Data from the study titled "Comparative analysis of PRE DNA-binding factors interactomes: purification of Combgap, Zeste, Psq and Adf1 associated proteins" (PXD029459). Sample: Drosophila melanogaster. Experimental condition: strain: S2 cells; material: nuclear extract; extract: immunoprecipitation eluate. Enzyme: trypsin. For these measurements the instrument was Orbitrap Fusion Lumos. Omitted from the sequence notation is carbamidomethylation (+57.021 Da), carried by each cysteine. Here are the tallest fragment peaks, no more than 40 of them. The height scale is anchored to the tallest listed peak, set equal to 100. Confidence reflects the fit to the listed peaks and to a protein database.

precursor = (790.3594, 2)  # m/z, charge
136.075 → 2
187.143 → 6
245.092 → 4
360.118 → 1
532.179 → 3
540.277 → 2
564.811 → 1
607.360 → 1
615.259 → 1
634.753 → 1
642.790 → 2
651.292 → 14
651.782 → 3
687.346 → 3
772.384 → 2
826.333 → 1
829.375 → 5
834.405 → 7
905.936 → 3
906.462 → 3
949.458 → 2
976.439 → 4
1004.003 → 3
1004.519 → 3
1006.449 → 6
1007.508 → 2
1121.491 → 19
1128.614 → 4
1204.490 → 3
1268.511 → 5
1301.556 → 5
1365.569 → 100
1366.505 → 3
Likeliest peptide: TIPM[Oxidation]DGDFFTYTR
Probability correct: 99%
Modified residues: oxidation on M4 | Chemical formula: C71H102N16O23S | Monoisotopic mass: 1578.7024 Da | Explained intensity: 73% | Cleavages seen: 8 of 12 | Residues whose order the peaks leave open: T1-I2, T10-R13
What each peak is:
136.075,imm(Y)
187.143,a2
245.092,PM[Oxidation] internal
360.118,PM[Oxidation]D internal
540.277,y4
687.346,y5
829.375,b8-CH4SO
834.405,y6
949.458,y7
976.439,b9-CH4SO
1006.449,y8
1121.491,y9
1268.511,y10
1365.569,y11